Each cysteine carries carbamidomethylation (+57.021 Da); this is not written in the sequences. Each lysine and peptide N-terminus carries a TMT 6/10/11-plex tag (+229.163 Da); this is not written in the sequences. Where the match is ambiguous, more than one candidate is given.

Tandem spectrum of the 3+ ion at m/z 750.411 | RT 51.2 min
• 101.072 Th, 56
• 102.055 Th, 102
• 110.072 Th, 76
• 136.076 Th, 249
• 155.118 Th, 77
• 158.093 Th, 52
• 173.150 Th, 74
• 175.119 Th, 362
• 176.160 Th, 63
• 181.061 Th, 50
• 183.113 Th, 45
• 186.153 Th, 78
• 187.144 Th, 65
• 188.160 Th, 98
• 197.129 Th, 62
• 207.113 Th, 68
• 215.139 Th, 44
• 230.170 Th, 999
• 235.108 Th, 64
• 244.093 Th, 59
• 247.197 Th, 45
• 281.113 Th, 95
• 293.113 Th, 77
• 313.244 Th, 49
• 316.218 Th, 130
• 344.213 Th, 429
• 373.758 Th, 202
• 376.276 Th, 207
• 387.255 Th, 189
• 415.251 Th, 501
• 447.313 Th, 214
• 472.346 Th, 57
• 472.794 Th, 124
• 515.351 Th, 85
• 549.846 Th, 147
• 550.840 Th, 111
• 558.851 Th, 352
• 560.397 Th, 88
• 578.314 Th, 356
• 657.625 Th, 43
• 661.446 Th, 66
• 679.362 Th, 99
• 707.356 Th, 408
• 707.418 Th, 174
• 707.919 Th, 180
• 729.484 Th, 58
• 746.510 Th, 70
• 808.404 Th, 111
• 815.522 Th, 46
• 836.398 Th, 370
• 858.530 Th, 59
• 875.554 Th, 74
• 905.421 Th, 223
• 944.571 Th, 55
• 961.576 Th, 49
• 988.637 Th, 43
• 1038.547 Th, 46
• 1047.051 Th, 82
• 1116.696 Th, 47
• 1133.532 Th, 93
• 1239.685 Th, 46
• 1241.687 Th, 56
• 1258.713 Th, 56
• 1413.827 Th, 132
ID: NAYEES(-h2o)LDQLETLKR (0.50) or NAYEESLD(-h2o)QLETLKR (0.40)
The peaks do not settle the modification site.
Fragment annotation under the best match: 230.170 (intact tag), 415.251 (b2), 344.213 (b1), 707.356 (b4), 836.398 (b5), 175.119 (y1), 578.314 (b3), 558.851 (y7^2), 136.076 (Imm-Y), 905.421 (b6), 373.758 (y4^2), 387.255 (a2), 707.919 (y10^2 13C), 707.418 (y10^2), 549.846 (y7-18^2), 1413.827 (y10), 316.218 (a1), 808.404 (a5), 102.055 (Imm-E), 679.362 (a4), 1133.532 (b8), 515.351 (y2-17), 293.113 (internal-YE), 155.118 (internal-S(-h2o)L-28), 875.554 (y5), 746.510 (y4), 207.113 (internal-AY-28), 187.144 (internal-TL-28), 235.108 (internal-AY), 197.129 (internal-TL-18), 244.093 (internal-DQ), 858.530 (y5-17), 729.484 (y4-17), 101.072 (Imm-Q), 158.093 (y1-17), 1116.696 (y7), 183.113 (internal-S(-h2o)L), 215.139 (internal-TL), 988.637 (y6)

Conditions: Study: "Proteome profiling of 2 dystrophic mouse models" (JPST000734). Taxon: Mus musculus. The sample: strain: C57BL/6 background; material: tibialis anterior muscle; health: mixed: healthy and Duchenne muscular dystrophy models; time: 16 weeks of age; multiplexed genotypes: wild type, mdx, mdx52 (3 mice each); fraction: IEF fraction 46. Proteolytic enzyme: trypsin. The spectra come from Q Exactive, and fragmentation was by HCD.